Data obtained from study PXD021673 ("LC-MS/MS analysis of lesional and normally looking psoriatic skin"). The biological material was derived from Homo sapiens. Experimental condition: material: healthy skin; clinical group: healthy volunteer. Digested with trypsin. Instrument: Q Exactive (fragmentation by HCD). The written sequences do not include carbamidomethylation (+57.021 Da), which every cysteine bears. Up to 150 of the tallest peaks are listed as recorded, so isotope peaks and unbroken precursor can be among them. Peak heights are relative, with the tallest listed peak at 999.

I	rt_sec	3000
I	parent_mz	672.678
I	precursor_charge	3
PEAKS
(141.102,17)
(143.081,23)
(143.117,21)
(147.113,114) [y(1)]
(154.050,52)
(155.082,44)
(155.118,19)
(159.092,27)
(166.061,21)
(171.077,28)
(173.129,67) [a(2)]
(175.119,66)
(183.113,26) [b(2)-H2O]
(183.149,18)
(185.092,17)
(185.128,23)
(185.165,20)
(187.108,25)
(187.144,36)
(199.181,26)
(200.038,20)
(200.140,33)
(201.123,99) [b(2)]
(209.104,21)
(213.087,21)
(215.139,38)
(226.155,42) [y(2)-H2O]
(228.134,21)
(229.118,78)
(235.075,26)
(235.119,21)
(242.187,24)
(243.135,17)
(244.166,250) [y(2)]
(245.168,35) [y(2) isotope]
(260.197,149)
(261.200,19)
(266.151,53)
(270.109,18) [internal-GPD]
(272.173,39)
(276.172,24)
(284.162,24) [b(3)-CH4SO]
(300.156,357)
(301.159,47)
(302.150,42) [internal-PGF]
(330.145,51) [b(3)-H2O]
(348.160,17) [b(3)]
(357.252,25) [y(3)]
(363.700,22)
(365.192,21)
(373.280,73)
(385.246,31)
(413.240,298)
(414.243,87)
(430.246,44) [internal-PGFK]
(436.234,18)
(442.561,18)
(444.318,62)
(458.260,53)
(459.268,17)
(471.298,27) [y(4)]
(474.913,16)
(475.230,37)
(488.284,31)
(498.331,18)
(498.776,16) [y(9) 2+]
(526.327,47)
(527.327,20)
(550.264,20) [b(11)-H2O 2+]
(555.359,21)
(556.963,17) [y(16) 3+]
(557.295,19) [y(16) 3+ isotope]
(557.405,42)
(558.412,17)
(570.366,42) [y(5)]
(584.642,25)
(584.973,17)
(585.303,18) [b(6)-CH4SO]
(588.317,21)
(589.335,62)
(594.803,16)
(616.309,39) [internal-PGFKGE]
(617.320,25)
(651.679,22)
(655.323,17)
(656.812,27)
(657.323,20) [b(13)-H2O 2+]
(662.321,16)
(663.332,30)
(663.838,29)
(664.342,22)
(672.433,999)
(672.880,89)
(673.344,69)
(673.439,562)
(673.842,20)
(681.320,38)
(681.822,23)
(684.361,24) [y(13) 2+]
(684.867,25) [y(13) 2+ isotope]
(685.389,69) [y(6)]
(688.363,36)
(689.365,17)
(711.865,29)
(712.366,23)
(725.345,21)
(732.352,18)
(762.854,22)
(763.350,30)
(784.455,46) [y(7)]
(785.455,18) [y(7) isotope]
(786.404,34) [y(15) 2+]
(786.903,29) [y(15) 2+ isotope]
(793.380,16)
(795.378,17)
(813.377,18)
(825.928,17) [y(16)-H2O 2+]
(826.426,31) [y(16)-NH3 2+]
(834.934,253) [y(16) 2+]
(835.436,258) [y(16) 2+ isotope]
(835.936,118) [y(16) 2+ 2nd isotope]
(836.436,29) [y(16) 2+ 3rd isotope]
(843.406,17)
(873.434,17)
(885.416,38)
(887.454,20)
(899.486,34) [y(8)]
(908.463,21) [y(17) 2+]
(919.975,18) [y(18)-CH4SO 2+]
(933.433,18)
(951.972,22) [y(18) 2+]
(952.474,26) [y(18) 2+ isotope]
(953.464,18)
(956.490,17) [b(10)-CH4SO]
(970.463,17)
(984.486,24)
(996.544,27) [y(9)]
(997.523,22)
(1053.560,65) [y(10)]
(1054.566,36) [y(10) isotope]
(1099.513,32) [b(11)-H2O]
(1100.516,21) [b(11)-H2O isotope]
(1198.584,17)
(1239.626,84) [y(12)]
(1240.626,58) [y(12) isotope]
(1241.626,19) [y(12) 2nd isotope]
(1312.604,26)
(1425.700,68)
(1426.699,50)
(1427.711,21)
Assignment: ISM[Oxidation]PGFKGEGPDVDVNLPK (prob. 99%)
Elemental formula: C89H142N22O29S | Calculated mass: 2015.0034 Da | Intensity explained: 33% | Backbone bonds with an ion: 16 of 18 | Stretches of unproven order: G5-F6, G8-E9